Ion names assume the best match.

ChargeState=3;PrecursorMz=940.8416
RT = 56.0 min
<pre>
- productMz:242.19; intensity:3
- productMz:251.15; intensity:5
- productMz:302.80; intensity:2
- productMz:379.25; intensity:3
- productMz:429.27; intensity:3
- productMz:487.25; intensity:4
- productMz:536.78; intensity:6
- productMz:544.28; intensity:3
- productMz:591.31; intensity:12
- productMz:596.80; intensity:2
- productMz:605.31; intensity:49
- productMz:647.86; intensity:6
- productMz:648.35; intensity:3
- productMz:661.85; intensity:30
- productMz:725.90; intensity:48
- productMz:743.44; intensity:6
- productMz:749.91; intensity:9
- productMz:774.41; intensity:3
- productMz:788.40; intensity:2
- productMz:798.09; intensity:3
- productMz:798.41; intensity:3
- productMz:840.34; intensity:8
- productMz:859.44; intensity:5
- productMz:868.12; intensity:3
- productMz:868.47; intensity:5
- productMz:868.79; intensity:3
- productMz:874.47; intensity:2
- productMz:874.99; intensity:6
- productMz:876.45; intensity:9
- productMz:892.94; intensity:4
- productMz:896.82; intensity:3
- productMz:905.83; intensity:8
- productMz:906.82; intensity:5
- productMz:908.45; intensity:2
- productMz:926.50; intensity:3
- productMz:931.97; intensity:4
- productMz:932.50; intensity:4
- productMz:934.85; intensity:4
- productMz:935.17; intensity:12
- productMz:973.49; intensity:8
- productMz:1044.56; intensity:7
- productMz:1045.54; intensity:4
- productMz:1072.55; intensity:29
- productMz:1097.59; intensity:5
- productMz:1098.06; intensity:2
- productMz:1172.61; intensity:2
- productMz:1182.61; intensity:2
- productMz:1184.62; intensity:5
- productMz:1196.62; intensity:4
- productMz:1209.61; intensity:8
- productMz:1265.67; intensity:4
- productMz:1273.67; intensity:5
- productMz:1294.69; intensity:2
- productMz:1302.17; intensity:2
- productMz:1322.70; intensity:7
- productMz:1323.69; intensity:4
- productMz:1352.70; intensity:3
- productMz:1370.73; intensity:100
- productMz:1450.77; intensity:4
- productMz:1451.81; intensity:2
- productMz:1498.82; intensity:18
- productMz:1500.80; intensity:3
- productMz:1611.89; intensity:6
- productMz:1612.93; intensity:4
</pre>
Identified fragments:
- 429.27: y4+
- 743.44: y7+
- 1273.67: y12+
- 1370.73: y13+
- 1498.82: y14+
- 749.91: y14++
- 1611.89: y15+
- 874.99: y16++
- 544.28: b5+
- 788.40: b7+
- 859.44: b8+
- 973.49: b9+
- 487.25: b9++
- 1072.55: b10+
- 536.78: b10++
- 1209.61: b11+
- 605.31: b11++
- 1322.70: b12+
- 661.85: b12++
- 1450.77: b13+
- 725.90: b13++
- 1196.62: b22++
- 1352.70: y13-H2O+
- 1265.67: y23-NH3++
- 596.80: b11-NH3++
- 1044.56: a10+
- 935.17: precursor-NH3+++
- 242.19: int(LK)
- 251.15: int(HL)
- 379.25: int(HLK)
Best match: SVSRNPFANVHLKPTVTNDRSAPLLS
Probability correct: 90%
Modified residues: none; Formula: C123H202N38O38; Monoisotopic mass: 2819.5042 Da; Precursor mass error: -0.4 ppm; Matched intensity: 74%; Protein match: BAR/IMD domain-containing adapter protein 2 (Baiap2, Q8BKX1); Taxon: Mus musculus; Observed mass: 2819.503 Da; Residues whose order the peaks leave open: S1-N5, P6-F7, T15-D19, R20-A22, P23-S26

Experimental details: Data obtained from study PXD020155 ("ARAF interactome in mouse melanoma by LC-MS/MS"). In terms of species, the sample is from Mus musculus. Digestion was done with trypsin. The instrument was Q Exactive HF-X, and the fragmentation method was HCD.